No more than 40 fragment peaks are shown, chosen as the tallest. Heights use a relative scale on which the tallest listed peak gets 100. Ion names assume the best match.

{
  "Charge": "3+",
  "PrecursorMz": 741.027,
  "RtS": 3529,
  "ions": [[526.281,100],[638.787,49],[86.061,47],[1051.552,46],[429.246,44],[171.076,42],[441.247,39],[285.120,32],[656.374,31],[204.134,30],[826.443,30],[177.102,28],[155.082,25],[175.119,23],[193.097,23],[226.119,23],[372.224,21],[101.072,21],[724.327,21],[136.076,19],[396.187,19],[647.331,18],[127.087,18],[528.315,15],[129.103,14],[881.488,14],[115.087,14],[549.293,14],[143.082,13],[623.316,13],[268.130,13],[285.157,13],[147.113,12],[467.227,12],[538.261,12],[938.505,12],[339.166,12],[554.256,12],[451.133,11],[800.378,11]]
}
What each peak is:
147.113: y1 +K
204.134: y2 +G
372.224: y4 +PA
429.246: y5 +G
528.315: y6 +V
656.374: y8 +GA
881.488: y10 +PQ
441.247: y10++
938.505: y11 +G
1051.552: y12 +P[+15.9949]
526.281: y12++
129.103: y1-H2O
193.097: a2
115.087: internal-AA-CO
127.087: internal-GP-CO
143.082: internal-AA
155.082: internal-GP
171.076: internal-P[+15.9949]G
226.119: internal-PQ
268.130: internal-P[+15.9949]GP
285.120: internal-P[+15.9949]GN
285.157: internal-GAVG
339.166: internal-P[+15.9949]GPA
396.187: internal-P[+15.9949]GPQ
467.227: internal-P[+15.9949]GPAGA
101.072: imm(Q)
136.076: imm(Y)
Likeliest peptide: GYP[+15.9949]GNP[+15.9949]GPAGAAGAP[+15.9949]GPQGAVGPAGK (30%)

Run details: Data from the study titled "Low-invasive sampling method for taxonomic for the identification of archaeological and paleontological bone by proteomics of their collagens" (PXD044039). Sample conditions: material: bone. Digestion: trypsin. The peptides were measured on Q Exactive Plus.